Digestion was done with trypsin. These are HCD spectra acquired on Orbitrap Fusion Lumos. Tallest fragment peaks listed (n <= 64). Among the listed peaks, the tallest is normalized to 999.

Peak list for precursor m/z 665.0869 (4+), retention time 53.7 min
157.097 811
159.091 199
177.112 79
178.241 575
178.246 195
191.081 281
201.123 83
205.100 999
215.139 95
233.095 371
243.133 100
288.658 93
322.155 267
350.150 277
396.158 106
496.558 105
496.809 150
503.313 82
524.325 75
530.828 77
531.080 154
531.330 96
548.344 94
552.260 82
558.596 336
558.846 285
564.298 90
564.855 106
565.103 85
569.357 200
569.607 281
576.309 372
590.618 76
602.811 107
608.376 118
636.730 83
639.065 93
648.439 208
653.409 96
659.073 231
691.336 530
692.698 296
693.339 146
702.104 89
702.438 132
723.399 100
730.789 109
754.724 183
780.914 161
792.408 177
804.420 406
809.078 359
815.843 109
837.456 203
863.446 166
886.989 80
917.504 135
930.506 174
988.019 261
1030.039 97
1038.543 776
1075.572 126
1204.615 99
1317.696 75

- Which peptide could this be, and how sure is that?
  TMYWTDSVLDKIESALLDGSERK, probability 0.90

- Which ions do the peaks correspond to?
  y5 at 576.309 | y5^2 at 288.658 | y6 +D at 691.336 | y7 +L at 804.420 | y8 +L at 917.504 | y10 +SA at 1075.572 | y11 +E at 1204.615 | y11^2 at 602.811 | y12 +I at 1317.696 | y13^2 +K at 723.399 | y14^2 +D at 780.914 | y15^2 +L at 837.456 | y16^2 +V at 886.989 | y17^2 +S at 930.506 | y18^2 +D at 988.019 | y19^2 +T at 1038.543 | y19^3 at 692.698 | y20^3 +W at 754.724 | y21^3 +Y at 809.078 | b2 +TM at 233.095 | b3 +Y at 396.158 | y19-NH3^2 at 1030.039 | a2 at 205.100 | int(YW-CO) at 322.155 | int(YW) at 350.150 | imm W at 159.091
Probably mixed in: ELLELEALSMAVESTGTAK (3+, m/z 664.68): b2 at 243.133 | y6 at 564.298 | y7 at 693.339 | y8 at 792.408 | y9 at 863.446